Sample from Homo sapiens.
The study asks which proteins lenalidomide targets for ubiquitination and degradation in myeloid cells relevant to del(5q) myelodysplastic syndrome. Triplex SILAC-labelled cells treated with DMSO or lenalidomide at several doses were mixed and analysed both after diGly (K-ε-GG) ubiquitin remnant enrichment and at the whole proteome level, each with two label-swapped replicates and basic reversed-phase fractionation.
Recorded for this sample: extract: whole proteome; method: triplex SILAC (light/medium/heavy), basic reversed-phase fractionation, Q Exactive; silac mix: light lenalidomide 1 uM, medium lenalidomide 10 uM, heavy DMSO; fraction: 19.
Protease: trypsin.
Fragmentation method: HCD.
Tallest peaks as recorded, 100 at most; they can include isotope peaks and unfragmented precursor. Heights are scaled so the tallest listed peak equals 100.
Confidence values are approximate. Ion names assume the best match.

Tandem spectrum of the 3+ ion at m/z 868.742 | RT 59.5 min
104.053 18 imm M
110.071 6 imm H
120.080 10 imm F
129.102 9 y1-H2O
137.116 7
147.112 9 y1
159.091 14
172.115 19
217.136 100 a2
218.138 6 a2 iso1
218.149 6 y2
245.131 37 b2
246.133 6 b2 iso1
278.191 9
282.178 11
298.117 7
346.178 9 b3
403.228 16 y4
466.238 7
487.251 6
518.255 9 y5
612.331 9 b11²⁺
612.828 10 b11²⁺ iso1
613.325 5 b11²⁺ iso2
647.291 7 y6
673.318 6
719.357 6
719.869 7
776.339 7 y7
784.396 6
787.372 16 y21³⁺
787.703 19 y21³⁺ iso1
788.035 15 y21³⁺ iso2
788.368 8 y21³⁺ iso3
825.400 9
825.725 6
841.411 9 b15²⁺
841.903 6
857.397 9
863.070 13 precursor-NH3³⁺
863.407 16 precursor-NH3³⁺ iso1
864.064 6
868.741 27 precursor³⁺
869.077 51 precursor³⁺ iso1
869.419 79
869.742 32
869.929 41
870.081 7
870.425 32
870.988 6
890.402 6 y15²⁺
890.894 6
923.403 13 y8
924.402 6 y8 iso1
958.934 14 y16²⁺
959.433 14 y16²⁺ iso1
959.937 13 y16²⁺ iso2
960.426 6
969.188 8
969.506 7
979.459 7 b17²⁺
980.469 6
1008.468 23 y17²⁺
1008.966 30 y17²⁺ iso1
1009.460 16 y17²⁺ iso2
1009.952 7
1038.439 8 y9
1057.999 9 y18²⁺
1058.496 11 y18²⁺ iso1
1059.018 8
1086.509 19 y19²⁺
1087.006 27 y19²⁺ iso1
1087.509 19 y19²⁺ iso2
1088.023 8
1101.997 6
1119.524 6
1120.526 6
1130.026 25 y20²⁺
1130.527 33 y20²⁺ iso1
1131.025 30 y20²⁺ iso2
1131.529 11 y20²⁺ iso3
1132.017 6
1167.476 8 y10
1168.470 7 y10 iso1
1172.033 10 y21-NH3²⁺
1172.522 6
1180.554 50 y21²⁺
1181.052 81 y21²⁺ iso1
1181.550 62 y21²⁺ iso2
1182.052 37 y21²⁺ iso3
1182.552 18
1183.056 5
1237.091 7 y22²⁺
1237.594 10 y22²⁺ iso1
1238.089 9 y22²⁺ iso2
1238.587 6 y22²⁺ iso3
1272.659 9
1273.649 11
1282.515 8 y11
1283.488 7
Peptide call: MLTSGVVHRLEVDEDFEEDNAAK
Estimated probability: 0.99
Runners-up: none
PTMs: none
Formula: C110H174N30O41S
Calculated monoisotopic mass: 2603.2173 Da
Intensity explained: 69%
Bond coverage: 19 of 22
Protein: Pre-mRNA-splicing factor ATP-dependent RNA helicase PRP16 (DHX38, Q92620)
Species: Homo sapiens
Observed mass: 2603.204 Da